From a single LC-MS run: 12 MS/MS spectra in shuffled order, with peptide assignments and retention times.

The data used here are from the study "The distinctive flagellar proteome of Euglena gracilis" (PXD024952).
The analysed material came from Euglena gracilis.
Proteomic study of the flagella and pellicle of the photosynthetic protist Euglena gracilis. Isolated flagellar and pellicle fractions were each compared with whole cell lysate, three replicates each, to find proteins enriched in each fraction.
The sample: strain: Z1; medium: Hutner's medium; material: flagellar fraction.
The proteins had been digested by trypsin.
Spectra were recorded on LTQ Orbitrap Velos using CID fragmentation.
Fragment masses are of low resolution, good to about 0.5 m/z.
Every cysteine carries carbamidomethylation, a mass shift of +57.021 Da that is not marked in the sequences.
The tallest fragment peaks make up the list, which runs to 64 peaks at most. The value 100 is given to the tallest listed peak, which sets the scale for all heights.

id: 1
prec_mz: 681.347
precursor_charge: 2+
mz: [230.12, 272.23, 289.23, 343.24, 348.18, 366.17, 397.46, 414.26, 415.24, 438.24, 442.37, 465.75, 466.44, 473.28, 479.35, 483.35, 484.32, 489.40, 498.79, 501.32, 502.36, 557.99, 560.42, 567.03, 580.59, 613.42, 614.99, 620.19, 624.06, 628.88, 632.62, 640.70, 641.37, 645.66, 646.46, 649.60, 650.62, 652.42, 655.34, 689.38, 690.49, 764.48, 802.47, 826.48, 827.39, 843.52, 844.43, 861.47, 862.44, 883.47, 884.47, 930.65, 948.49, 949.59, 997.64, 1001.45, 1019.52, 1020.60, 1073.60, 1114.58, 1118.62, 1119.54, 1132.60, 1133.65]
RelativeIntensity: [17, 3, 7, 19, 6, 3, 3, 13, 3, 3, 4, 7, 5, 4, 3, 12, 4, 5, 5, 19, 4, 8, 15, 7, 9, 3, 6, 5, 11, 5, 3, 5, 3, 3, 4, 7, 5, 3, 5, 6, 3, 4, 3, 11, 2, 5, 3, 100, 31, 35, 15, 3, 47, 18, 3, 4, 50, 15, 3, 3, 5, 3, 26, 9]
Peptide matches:
1. TQIASPSGTQM[Oxidation]PK (firm)
Fragment assignments:
mz,ion
861.47,y8
1019.52,y10
948.49,y9
862.44,y8 isotope
1132.60,y11
343.24,b3
501.32,b5
949.59,y9 isotope
230.12,b2
1020.60,y10 isotope
414.26,b4
483.35,b5-H2O
826.48,b9-NH3
1133.65,y11 isotope
557.99,y11-H2O++
1118.62,b11
473.28,a5
764.48,y7
1001.45,y10-H2O
1114.58,y11-H2O
415.24,b4 isotope
1119.54,b11 isotope
827.39,b9-NH3 isotope
tR = 22.7 min

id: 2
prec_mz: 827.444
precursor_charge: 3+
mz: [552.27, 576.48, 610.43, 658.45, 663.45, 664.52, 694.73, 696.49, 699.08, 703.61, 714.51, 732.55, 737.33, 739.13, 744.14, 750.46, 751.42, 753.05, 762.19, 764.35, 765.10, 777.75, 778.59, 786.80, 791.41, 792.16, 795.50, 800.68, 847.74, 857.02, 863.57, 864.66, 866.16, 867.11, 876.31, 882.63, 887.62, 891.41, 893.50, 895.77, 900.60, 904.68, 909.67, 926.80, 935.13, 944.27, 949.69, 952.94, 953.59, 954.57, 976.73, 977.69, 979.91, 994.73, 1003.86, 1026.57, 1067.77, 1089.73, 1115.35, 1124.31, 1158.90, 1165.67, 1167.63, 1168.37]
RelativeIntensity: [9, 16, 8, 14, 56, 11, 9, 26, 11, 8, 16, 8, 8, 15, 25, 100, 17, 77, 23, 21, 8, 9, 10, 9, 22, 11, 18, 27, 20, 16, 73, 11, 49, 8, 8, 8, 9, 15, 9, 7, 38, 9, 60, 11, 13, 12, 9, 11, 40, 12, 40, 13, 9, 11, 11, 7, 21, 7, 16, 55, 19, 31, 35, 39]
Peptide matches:
1. ATTVWHSGLPDPEILLSSTQLSK (firm)
Fragment assignments:
mz,ion
750.46,y7
753.05,b14++
863.57,y8
909.67,b17++
663.45,y6
1124.31,b21++
866.16,b16++
976.73,y9
953.59,b9
900.60,b17-H2O++
1167.63,b22++
1165.67,b11
800.68,b15-H2O++
696.49,b6 or b13++
744.14,b14-H2O++
1067.77,b20++
751.42,y7 isotope
1115.35,b21-H2O++
576.48,y5
658.45,y12++
977.69,y9 isotope
954.57,b9 isotope
944.27,b18-H2O++
994.73,b19-H2O++
864.66,y8 isotope
664.52,y6 isotope
1003.86,b19++
732.55,y7-H2O
1089.73,y10
tR = 67.9 min

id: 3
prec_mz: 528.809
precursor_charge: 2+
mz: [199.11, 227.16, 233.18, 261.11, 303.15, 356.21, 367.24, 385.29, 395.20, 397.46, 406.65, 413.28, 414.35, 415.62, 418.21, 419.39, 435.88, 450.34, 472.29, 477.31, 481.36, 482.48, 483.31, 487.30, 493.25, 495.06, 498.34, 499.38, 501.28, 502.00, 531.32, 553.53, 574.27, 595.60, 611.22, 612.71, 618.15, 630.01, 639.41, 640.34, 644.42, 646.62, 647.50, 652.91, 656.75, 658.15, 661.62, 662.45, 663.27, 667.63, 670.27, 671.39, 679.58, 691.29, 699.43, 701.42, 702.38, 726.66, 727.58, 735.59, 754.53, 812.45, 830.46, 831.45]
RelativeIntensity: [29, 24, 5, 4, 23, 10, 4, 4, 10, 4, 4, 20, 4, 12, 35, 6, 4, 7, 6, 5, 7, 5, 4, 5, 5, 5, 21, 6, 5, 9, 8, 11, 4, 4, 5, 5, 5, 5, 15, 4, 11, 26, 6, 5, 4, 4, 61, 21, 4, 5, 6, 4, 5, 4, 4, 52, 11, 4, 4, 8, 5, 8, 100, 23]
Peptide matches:
1. LIEGILDAGR (firm)
Fragment assignments:
mz,ion
830.46,y8
701.42,y7
418.21,y4
199.11,a2
227.16,b2
303.15,y3
831.45,y8 isotope
498.34,a5
413.28,b4
639.41,b6
644.42,y6
702.38,y7 isotope
395.20,b4-H2O
356.21,b3
812.45,y8-H2O
531.32,y5
419.39,y4 isotope
754.53,b7
414.35,b4 isotope
640.34,b6 isotope
385.29,a4
tR = 52.4 min

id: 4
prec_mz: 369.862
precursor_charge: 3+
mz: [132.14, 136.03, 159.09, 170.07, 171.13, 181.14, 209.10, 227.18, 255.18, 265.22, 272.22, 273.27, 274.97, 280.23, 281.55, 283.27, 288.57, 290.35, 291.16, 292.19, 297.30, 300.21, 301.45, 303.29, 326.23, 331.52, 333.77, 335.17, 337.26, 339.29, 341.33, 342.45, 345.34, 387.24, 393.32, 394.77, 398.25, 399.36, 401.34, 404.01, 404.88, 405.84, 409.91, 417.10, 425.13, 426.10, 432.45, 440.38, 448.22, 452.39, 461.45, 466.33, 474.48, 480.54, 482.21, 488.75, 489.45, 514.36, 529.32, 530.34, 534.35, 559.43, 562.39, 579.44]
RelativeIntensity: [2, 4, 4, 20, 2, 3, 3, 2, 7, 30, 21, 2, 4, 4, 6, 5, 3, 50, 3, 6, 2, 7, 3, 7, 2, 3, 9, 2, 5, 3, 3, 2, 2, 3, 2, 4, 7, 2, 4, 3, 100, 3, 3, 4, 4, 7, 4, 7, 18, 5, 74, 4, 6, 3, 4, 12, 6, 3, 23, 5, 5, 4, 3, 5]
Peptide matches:
1. WIAAHPEQR (firm)
Fragment assignments:
mz,ion
404.88,y7++
461.45,y8++
290.35,b5++
265.22,y4++
529.32,y4
272.22,a2
333.77,y5++
303.29,y2
300.21,b2
530.34,y4 isotope
tR = 22.1 min

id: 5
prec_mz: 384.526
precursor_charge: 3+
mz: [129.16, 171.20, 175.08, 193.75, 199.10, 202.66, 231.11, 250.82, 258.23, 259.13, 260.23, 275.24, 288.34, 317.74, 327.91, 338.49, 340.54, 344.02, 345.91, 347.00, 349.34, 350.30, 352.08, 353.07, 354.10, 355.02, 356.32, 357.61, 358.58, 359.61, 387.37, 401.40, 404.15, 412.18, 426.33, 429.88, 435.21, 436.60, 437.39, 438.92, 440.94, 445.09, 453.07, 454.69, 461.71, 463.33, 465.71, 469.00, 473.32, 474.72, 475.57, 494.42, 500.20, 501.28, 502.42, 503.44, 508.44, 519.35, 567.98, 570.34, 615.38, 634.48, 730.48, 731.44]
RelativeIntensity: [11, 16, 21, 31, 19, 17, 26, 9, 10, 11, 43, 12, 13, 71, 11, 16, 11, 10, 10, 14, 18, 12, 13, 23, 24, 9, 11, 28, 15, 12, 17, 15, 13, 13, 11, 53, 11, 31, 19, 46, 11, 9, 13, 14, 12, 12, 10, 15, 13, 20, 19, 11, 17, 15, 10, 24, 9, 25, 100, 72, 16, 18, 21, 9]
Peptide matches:
1. QFEIDDEKK (firm)
Fragment assignments:
mz,ion
438.92,y7++
519.35,y4
503.44,b8++ or y8-H2O++
404.15,y3
275.24,y2
tR = 24.5 min

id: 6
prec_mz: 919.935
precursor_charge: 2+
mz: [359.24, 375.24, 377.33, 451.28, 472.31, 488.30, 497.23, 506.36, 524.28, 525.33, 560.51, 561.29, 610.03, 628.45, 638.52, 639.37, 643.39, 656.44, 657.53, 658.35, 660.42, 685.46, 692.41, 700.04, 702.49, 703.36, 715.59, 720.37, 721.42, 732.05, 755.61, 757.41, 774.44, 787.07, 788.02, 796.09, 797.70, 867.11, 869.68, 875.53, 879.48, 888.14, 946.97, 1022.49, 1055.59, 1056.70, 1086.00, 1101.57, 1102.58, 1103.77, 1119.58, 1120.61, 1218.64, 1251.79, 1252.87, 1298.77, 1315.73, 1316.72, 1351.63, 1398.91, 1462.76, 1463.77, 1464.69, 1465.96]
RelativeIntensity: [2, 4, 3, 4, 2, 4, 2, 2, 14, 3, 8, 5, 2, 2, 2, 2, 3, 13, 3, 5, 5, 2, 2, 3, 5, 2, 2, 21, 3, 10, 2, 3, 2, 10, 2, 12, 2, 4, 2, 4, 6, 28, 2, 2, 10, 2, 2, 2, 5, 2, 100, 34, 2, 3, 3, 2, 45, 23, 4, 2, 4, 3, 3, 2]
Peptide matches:
1. TFQM[Oxidation]PVPM[Oxidation]CNIINGGK (firm)
Fragment assignments:
mz,ion
1119.58,y10
1315.73,y12
1120.61,y10 isotope
1316.72,y12 isotope
720.37,b6
524.28,b4
796.09,y14++
732.05,y13++
560.51,y10++
658.35,y12++
702.49,b6-H2O
1102.58,y10-NH3
1462.76,y13
1351.63,b11
488.30,y5
875.53,y8
375.24,y4
377.33,b3
525.33,b4 isotope
721.42,b6 isotope
1463.77,y13 isotope
1464.69,b12
715.59,y7
1298.77,y12-NH3
1103.77,y10-NH3 isotope
692.41,a6
359.24,b3-H2O
tR = 45.8 min

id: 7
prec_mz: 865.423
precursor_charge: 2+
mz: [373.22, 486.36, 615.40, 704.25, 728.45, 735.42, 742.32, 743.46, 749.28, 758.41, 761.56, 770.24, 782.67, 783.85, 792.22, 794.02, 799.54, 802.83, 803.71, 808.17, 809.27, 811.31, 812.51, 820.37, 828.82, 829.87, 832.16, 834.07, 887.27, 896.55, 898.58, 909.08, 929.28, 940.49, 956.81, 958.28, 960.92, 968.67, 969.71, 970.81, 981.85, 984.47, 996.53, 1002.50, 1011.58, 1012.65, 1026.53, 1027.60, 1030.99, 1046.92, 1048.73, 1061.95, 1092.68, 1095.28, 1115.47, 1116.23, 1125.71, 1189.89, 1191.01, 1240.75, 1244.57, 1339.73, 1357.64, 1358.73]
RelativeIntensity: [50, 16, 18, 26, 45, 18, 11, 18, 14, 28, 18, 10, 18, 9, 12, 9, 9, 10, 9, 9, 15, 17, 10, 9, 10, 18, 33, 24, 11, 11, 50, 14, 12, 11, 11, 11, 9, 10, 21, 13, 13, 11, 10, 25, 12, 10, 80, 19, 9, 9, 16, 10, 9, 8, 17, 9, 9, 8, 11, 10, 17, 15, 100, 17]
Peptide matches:
1. DVCDDVGAGIIEIPEK (firm)
Fragment assignments:
mz,ion
1357.64,b13
1026.53,y10
373.22,y3
898.58,y8
728.45,y6
832.16,b8
758.41,y14++
704.25,b6
1002.50,b10
969.71,y9
1027.60,y10 isotope
615.40,y5
1115.47,b11
1358.73,b13 isotope
1244.57,b12
486.36,y4
1339.73,b13-H2O
970.81,y9 isotope
984.47,b10-H2O
1240.75,y12
808.17,y15++
1125.71,y11
tR = 63.2 min

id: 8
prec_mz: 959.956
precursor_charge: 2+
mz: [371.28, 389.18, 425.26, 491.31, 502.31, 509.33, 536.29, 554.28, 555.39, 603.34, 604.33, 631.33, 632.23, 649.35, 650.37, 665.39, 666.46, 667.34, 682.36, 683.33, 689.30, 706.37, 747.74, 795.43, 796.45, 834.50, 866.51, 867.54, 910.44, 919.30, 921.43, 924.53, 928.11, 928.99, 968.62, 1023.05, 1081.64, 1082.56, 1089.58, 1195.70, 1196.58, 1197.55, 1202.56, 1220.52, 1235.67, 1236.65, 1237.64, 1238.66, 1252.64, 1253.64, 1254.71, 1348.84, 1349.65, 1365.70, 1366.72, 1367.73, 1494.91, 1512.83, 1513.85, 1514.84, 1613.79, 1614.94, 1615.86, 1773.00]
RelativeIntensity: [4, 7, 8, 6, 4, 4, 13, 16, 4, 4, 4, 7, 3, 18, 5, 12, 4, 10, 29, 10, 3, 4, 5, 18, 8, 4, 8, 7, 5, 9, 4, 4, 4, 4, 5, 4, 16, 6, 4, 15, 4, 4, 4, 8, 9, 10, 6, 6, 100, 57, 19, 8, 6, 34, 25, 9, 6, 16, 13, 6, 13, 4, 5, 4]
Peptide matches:
1. M[Oxidation]SATFIGNNTAIQEMFK (firm)
Fragment assignments:
mz,ion
1252.64,y11
1253.64,y11 isotope
1365.70,y12
682.36,y5
1366.72,y12 isotope
649.35,b6-H2O
795.43,y6
554.28,b5 or y4
1512.83,y13
1081.64,y9
1195.70,y10
1613.79,y14
536.29,b5-H2O or y4-H2O
1513.85,y13 isotope
665.39,y5-NH3
683.33,y5 isotope
667.34,b6
1235.67,y11-NH3
1220.52,b12-NH3
425.26,y3
796.45,y6 isotope
866.51,y7
389.18,b4-H2O
1237.64,b12
1082.56,y9 isotope
1238.66,b12 isotope
1196.58,y10 isotope
666.46,y5-NH3 isotope
924.53,a9
706.37,b7-H2O
1614.94,y14 isotope
tR = 63.6 min

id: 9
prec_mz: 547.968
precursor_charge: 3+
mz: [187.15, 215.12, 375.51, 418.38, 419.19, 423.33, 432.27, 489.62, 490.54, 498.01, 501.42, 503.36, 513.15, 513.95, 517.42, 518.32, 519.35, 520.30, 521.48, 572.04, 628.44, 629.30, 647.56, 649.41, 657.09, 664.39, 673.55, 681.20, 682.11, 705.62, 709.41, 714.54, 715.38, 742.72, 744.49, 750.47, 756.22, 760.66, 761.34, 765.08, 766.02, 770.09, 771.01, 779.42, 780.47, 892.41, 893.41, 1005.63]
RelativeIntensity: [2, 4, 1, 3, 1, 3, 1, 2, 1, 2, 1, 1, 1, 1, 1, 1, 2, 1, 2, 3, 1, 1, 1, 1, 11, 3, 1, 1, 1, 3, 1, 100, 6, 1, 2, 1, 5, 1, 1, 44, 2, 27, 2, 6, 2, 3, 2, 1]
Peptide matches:
1. LTDGLHLIDFEQLK (firm)
Fragment assignments:
mz,ion
714.54,y12++
765.08,y13++
657.09,y11++
779.42,y6
215.12,b2
892.41,y7
572.04,y9++
705.62,y12-H2O++
664.39,y5
423.33,b8-H2O++
489.62,b9++
187.15,a2
780.47,y6 isotope
893.41,y7 isotope
tR = 62.5 min

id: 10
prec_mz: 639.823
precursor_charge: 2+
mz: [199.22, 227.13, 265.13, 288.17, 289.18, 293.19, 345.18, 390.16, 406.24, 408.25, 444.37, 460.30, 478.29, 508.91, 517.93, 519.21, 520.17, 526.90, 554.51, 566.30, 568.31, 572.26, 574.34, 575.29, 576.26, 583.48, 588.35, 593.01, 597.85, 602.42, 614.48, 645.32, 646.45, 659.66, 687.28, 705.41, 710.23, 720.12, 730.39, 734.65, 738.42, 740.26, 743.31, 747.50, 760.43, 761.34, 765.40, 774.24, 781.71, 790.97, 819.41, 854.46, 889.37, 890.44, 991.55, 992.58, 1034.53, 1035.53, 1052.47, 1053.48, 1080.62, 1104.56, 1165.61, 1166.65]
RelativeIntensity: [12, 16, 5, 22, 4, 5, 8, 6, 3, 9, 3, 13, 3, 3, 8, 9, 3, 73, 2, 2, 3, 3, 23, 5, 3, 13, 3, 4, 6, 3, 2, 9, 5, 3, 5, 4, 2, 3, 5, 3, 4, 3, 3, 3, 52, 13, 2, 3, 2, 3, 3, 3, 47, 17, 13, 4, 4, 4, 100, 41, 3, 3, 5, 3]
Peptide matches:
1. ILYEDANGDLR (firm)
Fragment assignments:
mz,ion
1052.47,y9
526.90,y9++
760.43,y7
889.37,y8
1053.48,y9 isotope
574.34,y5
288.17,y2
890.44,y8 isotope
227.13,b2
583.48,y10++
460.30,y4
761.34,y7 isotope
991.55,b9
199.22,a2
645.32,y6
519.21,b4
517.93,y9-H2O++
390.16,b3
687.28,b6-H2O
575.29,y5 isotope
1165.61,y10
1034.53,y9-H2O
992.58,b9 isotope
705.41,b6
819.41,b7
520.17,b4 isotope
743.31,y7-NH3
1166.65,y10 isotope
1104.56,b10
tR = 41.0 min

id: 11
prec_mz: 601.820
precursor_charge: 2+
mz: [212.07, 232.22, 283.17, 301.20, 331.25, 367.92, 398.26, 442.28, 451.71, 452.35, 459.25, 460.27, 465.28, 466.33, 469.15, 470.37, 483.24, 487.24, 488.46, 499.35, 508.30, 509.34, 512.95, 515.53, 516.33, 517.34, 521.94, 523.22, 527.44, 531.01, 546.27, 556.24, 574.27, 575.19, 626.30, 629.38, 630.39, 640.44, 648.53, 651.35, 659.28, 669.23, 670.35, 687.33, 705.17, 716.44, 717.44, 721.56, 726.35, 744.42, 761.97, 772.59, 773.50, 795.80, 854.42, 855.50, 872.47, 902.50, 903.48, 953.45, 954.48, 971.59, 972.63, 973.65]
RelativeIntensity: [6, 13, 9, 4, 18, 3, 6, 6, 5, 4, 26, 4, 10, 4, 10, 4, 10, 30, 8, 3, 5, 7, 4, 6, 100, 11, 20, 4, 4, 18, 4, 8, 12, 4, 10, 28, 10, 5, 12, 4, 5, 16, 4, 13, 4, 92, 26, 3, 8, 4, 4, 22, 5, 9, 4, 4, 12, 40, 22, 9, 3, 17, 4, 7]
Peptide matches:
1. AASAWSLGQVGR (firm)
Fragment assignments:
mz,ion
516.33,y5
716.44,y7
902.50,y8
487.24,b5
629.38,y6
717.44,y7 isotope
459.25,y4
903.48,y8 isotope
521.94,y10-H2O++
331.25,y3
531.01,y10++
971.59,b10
232.22,y2
687.33,b7
872.47,b9
574.27,b6
517.34,y5 isotope
469.15,b5-H2O
630.39,y6 isotope
283.17,b4-H2O
953.45,b10-H2O
556.24,b6-H2O
726.35,b8-H2O
973.65,y9
212.07,b3-H2O
442.28,y4-NH3
575.19,b6 isotope
854.42,b9-H2O
546.27,a6
301.20,b4
744.42,b8
972.63,b10 isotope
460.27,y4 isotope
499.35,y5-NH3
tR = 45.2 min

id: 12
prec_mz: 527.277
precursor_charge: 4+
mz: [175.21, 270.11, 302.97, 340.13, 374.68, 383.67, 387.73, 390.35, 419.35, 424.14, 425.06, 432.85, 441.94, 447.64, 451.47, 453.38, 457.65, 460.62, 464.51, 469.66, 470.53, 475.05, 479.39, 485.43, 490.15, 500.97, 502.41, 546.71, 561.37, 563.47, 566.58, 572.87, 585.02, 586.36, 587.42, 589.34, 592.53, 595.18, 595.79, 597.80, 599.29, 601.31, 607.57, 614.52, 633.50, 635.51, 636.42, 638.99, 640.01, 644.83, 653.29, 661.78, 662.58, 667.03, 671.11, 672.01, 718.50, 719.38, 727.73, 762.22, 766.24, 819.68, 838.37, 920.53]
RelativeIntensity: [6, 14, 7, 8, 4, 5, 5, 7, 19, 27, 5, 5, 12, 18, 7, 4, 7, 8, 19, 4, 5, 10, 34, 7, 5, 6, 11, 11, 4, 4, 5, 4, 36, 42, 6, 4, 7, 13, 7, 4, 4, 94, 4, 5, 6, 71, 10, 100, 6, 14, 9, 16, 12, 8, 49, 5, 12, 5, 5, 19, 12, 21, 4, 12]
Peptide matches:
1. SSIYDSLATLQNNLPGEKR (firm)
Fragment assignments:
mz,ion
635.51,y11++
671.11,y12++
586.36,y5
585.02,y10++
424.14,y11+++
464.51,y8++
419.35,b8++
447.64,y12+++
644.83,y17+++
270.11,b3-H2O
920.53,b9-H2O
766.24,b7
718.50,y13-H2O++
653.29,b6
460.62,b9-H2O++
587.42,y5 isotope
tR = 60.3 min